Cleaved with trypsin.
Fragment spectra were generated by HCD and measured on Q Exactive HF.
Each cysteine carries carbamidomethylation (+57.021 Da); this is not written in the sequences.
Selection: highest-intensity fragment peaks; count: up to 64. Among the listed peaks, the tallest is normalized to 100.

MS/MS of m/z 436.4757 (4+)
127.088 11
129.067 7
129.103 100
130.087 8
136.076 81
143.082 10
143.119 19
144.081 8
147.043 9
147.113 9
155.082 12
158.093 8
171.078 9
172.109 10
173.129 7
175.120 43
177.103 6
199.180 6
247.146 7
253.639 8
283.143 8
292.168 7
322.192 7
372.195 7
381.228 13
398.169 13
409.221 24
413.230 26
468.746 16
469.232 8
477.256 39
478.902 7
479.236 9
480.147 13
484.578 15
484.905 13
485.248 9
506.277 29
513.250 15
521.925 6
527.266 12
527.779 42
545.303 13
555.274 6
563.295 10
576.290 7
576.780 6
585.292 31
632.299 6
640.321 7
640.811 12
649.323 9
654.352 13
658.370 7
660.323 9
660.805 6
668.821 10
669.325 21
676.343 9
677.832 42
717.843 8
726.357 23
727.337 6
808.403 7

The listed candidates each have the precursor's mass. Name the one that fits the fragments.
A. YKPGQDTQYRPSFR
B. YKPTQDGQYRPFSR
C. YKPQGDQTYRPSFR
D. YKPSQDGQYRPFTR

A, namely YKPGQDTQYRPSFR.

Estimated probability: 0.99
Fragment assignments:
136.076  immonium Y
175.120  y1+
677.832  y11++
527.779  y8++
477.256  y7++
585.292  y9++
506.277  y4+
413.230  y6++
409.221  y3+
726.357  y12++
669.325  y11-NH3++
468.746  y7-NH3++
484.578  y12+++
398.169  int(PGQD)
155.082  int(PG)
640.811  y10-NH3++
527.266  y13+++
127.088  int(PG-CO)
668.821  y11-H2O++
649.323  y10++
253.639  y4++
717.843  y12-NH3++
283.143  int(PGQ)
158.093  y1-NH3+
576.290  y9-H2O++
372.195  b3-NH3+
640.321  y10-H2O++
292.168  b2+
808.403  y6-NH3+
322.192  y2+
576.780  y9-NH3++